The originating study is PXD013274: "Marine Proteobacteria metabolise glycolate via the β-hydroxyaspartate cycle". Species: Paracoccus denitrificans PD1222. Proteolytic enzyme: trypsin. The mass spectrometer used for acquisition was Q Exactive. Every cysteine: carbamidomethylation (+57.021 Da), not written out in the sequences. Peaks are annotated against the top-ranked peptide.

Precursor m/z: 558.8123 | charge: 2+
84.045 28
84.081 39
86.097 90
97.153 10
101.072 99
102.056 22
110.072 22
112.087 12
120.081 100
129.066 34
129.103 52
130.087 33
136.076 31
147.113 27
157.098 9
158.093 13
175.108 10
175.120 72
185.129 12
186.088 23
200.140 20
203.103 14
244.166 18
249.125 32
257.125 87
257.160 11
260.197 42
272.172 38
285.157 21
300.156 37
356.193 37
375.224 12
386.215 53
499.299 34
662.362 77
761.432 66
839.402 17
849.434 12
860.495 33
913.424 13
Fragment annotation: 175.120 y1, 386.215 y4, 499.299 y5, 662.362 y6, 761.432 y7, 860.495 y8, 129.066 b2, 257.125 b3, 356.193 b4, 158.093 y1-NH3, 101.072 a2, 84.045 imm. Q-NH3, 86.097 imm. L/I, 112.087 imm. R-NH3, 136.076 imm. Y
Proposed peptide: GAQVVYLGPGR, firm, 99%
Calculated mass: 1115.6087 Da; Matched intensity: 54%; Bonds covered: 7 of 10; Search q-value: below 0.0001; Protein: AAA ATPase (Pden_3625, A1B848); Observed mass: 1115.610 Da; Order not shown by the fragments: G1-A2, G8-G10